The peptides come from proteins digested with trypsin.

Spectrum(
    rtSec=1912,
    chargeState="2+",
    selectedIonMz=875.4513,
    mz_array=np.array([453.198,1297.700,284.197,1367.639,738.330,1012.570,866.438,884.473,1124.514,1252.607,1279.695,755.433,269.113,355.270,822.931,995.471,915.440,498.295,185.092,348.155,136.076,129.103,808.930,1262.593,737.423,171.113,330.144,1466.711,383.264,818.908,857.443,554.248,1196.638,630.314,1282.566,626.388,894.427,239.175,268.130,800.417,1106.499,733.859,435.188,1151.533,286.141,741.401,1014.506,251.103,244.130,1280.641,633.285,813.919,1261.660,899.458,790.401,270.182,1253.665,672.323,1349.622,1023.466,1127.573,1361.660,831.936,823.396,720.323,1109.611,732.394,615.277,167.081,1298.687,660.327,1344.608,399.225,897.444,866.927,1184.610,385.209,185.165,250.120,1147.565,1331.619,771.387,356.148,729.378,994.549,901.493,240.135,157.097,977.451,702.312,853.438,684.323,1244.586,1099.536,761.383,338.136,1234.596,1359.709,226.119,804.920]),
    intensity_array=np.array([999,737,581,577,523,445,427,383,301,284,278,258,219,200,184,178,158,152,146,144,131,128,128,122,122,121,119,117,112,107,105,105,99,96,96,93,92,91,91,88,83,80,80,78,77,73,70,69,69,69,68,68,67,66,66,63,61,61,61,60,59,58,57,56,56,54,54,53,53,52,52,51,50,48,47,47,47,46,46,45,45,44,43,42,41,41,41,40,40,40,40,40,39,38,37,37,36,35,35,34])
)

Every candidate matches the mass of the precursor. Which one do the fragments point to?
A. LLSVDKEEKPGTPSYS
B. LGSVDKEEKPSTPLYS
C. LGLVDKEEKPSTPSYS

LGLVDKEEKPSTPSYS (C). Matches among the b and y ions: 9 for A, 7 for B and 28 for C.

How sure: confident, 99%
Annotation: 136.076 = Imm-Y, 157.097 = internal-PS-CO, 167.081 = internal-PS-H2O, 171.113 = b2, 185.092 = internal-PS, 244.130 = internal-DK, 251.103 = y2-H2O, 268.130 = internal-PST-H2O, 269.113 = y2, 270.182 = internal-GLV, 284.197 = b3, 286.141 = internal-PST, 330.144 = internal-PSY-H2O, 338.136 = y3-H2O, 348.155 = internal-PSY, 355.270 = a4, 356.148 = y3, 383.264 = b4, 385.209 = internal-GLVD, 435.188 = y4-H2O, 453.198 = y4, 498.295 = b5, 554.248 = y5, 626.388 = b6, 633.285 = internal-PSTPSY, 684.323 = y12²⁺, 720.323 = y7-H2O, 732.394 = b14-H2O²⁺, 733.859 = y13²⁺, 737.423 = b7-H2O, 738.330 = y7, 741.401 = b14²⁺, 755.433 = b7, 790.401 = y14²⁺, 813.919 = b15-H2O²⁺, 818.908 = y15²⁺, 822.931 = b15²⁺, 866.438 = y8, 866.927 = precursor-NH3²⁺, 884.473 = b8, 977.451 = y9-H2O, 994.549 = b9-H2O, 995.471 = y9, 1012.570 = b9, 1106.499 = y10-H2O, 1109.611 = b10, 1124.514 = y10, 1196.638 = b11, 1234.596 = y11-H2O, 1252.607 = y11, 1279.695 = b12-H2O, 1297.700 = b12, 1349.622 = y12-H2O, 1367.639 = y12, 1466.711 = y13